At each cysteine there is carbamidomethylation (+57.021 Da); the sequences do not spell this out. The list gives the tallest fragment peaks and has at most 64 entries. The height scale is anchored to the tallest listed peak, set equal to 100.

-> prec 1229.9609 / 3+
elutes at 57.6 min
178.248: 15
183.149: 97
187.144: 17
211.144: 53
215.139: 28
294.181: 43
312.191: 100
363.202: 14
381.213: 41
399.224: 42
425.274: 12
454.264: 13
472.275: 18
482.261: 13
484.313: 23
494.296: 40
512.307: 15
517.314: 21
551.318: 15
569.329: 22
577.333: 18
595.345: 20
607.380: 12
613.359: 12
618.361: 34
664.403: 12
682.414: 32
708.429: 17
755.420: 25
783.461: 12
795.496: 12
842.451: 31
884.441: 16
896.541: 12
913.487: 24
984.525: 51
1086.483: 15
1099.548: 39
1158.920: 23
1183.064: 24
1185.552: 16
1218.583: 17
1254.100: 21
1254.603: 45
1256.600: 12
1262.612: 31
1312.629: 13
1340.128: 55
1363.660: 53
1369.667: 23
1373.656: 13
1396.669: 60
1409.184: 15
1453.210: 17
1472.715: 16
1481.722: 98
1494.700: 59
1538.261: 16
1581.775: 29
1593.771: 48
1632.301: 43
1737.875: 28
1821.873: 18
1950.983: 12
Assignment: LTPITSIGIIGDAAGGWDKDIVMTYDAASHTWIAK
Assignment confidence: secure, 99%
Elemental formula: C167H259N41O51S | Theoretical neutral mass: 3686.8654 Da | Error: -1.2 ppm | Explained intensity: 75% | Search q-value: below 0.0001 | Order not fixed by the main ion series: L1-T2, G11-D12, G15-K19, D20-I21, W32-K35
Identified fragments: {"517.314": "y4", "618.361": "y5", "755.420": "y6", "842.451": "y7", "913.487": "y8", "984.525": "y9", "1099.548": "y10", "1262.612": "y11", "1363.660": "y12", "1494.700": "y13", "1593.771": "y14", "1821.873": "y16", "1183.064": "y21^2", "1218.583": "y22^2", "1254.100": "y23^2", "1340.128": "y25^2", "1396.669": "y26^2", "1453.210": "y27^2", "1481.722": "y28^2", "1538.261": "y29^2", "1581.775": "y30^2", "1632.301": "y31^2", "215.139": "b2", "312.191": "b3", "425.274": "b4", "613.359": "b6", "783.461": "b8", "896.541": "b9", "1472.715": "y28-H2O^2", "294.181": "b3-H2O", "595.345": "b6-H2O", "708.429": "b7-H2O", "187.144": "a2", "183.149": "PI-CO internal", "211.144": "PI internal", "399.224": "PITS internal", "512.307": "PITSI internal", "569.329": "PITSIG internal", "1254.603": "y23^2+i"}

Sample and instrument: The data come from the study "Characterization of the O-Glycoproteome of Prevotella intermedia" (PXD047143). Sample origin: Prevotella intermedia ATCC 25611 = DSM 20706. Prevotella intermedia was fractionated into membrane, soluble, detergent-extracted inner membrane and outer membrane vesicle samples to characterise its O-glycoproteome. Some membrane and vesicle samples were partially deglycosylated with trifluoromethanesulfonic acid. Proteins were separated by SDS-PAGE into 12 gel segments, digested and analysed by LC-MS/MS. Conditions of this sample: strain: ATCC 25611. The proteins had been digested by trypsin. Measurements were performed with Orbitrap Fusion Lumos as the instrument.